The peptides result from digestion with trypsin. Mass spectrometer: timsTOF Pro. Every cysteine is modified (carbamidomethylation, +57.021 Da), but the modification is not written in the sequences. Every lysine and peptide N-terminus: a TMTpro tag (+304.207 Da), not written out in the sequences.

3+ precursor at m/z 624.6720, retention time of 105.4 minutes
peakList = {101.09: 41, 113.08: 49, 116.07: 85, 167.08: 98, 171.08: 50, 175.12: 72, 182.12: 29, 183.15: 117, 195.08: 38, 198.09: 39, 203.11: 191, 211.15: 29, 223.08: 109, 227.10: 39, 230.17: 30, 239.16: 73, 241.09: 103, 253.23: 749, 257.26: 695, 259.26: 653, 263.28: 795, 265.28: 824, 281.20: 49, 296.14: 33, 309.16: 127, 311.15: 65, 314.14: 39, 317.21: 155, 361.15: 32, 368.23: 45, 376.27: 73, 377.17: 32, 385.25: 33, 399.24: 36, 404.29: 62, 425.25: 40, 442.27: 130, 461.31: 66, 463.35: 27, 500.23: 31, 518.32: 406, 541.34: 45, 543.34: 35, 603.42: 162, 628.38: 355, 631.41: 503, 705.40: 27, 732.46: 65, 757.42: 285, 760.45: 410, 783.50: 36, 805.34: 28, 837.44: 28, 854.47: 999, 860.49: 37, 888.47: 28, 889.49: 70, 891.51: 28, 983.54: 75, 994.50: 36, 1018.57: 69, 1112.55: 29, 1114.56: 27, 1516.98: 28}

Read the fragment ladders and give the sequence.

For precursor m/z 624.6720 and charge 3+: neutral mass 1870.994 Da.

y series, C-terminal end first, starting from the mass of water plus a proton (19.018):
y1 175.12: +156.10 = R
y3 385.25: +210.13 = a mass that would fit L/I + P
y4 442.27: +57.02 = G
y5 541.34: +99.07 = V
y6 628.38: +87.04 = S
y7 757.42: +129.04 = E
y8 854.47: +97.05 = P
y10 1112.55: +258.08 = maybe E + E
Beyond the last y ion, up to the whole peptide (MH+): 759.45 = a gap, not read here

Beginning at a proton (1.007), read the b ions from the N-terminus:
b1 404.29: +403.28 = V with the terminal +304.21
b2 461.31: +57.02 = G
b3 518.32: +57.01 = G
b4 631.41: +113.09 = L/I
b5 760.45: +129.04 = E
b6 889.49: +129.04 = E

Across the two ladders, b 889.49 to the complement of y 854.47: 129.05 = E

Sequence with mass gaps: VGGLEEEPESVG<gap 210.13>R. I and L are not distinguished.

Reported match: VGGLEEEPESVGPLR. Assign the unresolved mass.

PL weighs 210.137, for the gap of 210.13.
Calculated mass 1870.996 Da; observed 1870.994 Da.

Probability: 99%
Ions assigned:
mz,ion
175.12,y1
385.25,y3
442.27,y4
541.34,y5
628.38,y6
757.42,y7
854.47,y8
1112.55,y10
404.29,b1
461.31,b2
518.32,b3
631.41,b4
760.45,b5
889.49,b6
368.23,y3-NH3
425.25,y4-NH3
837.44,y8-NH3
603.42,a4
732.46,a5
314.14,PES internal